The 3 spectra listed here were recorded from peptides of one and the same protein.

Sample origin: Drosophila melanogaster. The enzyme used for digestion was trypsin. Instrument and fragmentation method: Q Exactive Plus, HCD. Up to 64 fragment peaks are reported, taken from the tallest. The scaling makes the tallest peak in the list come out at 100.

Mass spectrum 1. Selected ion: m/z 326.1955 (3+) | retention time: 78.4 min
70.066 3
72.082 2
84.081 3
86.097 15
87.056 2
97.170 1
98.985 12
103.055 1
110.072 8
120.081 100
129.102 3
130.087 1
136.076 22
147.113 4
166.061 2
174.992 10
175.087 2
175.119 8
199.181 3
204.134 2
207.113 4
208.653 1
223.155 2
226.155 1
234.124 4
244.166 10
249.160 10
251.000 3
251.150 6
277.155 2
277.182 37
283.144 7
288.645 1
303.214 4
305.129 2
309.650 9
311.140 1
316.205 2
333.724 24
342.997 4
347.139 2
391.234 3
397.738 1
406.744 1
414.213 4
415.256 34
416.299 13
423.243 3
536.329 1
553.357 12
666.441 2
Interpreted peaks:
175.119: y1 +R
303.214: y2 +K
416.299: y3 +L
208.653: y3(2+)
553.357: y4 +H
277.182: y4(2+)
666.441: y5 +L
333.724: y5(2+)
415.256: y6(2+) +Y
311.140: b2 +FY
536.329: y4-NH3
406.744: y6-NH3(2+)
283.144: a2
223.155: internal-LH-CO
249.160: internal-YL-CO
251.150: internal-LH
277.155: internal-YL
414.213: internal-YLH
84.081: imm. K-NH3
86.097: imm. L/I
110.072: imm. H
120.081: imm. F
136.076: imm. Y
Putative peptide: FYLHLKR [99%]

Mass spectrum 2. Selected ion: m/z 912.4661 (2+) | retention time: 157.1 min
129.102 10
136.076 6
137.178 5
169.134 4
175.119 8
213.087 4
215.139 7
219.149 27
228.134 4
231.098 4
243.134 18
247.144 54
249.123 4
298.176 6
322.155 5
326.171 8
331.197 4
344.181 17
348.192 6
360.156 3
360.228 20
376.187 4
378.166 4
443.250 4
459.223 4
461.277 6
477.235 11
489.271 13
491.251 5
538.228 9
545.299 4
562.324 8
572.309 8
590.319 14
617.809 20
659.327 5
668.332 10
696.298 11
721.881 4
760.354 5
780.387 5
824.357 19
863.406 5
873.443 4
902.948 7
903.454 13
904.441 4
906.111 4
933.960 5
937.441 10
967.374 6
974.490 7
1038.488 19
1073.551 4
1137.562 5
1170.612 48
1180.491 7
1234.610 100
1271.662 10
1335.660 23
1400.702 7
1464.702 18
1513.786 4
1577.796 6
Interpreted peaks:
175.119: y1 +R
322.155: y2 +M[+15.9949]
538.228: y4 +SE
696.298: y6 +SA
824.357: y7 +Q
937.441: y8 +I
1038.488: y9 +T
1137.562: y10 +V
1234.610: y11 +P
617.809: y11(2+)
1335.660: y12 +T
668.332: y12(2+)
1464.702: y13 +E
1577.796: y14 +I
247.144: b2 +FV
360.228: b3 +I
489.271: b4 +E
590.319: b5 +T
760.354: y7-CH4SO
873.443: y8-CH4SO
974.490: y9-CH4SO
1170.612: y11-CH4SO
1271.662: y12-CH4SO
659.327: y12-H2O(2+)
1400.702: y13-CH4SO
1513.786: y14-CH4SO
780.387: y14-H2O(2+)
572.309: b5-H2O
219.149: a2
461.277: a4
562.324: a5
903.454: parent-H2O(2+)
213.087: internal-ET-H2O
215.139: internal-TI
231.098: internal-ET
243.134: internal-IE
298.176: internal-TPV
326.171: internal-IET-H2O
344.181: internal-IET
443.250: internal-VIET
Putative peptide: FVIETPVTIQSASEM[+15.9949]R [99%]

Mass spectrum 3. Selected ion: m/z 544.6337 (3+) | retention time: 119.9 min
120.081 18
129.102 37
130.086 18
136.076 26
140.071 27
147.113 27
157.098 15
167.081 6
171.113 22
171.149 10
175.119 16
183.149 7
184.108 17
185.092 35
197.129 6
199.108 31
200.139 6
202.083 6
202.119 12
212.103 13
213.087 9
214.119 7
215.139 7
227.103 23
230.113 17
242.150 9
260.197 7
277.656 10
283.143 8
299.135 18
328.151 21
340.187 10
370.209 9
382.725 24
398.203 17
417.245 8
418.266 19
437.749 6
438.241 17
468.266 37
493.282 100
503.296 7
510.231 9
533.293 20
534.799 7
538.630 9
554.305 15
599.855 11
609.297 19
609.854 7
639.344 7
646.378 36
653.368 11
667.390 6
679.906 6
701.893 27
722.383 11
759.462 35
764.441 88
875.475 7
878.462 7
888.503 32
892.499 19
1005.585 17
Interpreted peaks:
175.119: y1 +R
417.245: y3 +IE
554.305: y4 +H
277.656: y4(2+)
667.390: y5 +L
764.441: y6 +P
382.725: y6(2+)
892.499: y7 +Q
1005.585: y8 +L
503.296: y8(2+)
609.854: y10(2+) +NV
653.368: y11(2+) +S
701.893: y12(2+) +P
468.266: y12(3+)
230.113: b2 +QT
875.475: y7-NH3
437.749: y7-H2O(2+)
438.241: y7-NH3(2+)
212.103: b2-H2O
213.087: b2-NH3
510.231: b5-H2O
609.297: b6-H2O
722.383: b7-H2O
202.119: a2
538.630: parent-H2O(3+)
299.135: internal-PSN
398.203: internal-PSNV
639.344: internal-PSNVLQ
Putative peptide: QTPSNVLQPLHIER [99%]
Looks chimeric with: TPEILDSALK, charge 2, m/z 543.81; its peaks: y1 147.113, b2 199.108, y2 260.197, b3 328.151, y4 418.266, y5 533.293, y6 646.378, y7 759.462, y8 888.503

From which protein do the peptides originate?
GTPase activating protein and centrosome-associated, isoform B (GAPcenA, A8JNN5).

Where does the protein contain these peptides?
QTPSNVLQPLHIER (404-417), FVIETPVTIQSASEMR (510-525), FYLHLKR (540-546).

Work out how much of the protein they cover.
Sequence coverage is 3% (37 of 1194 residues).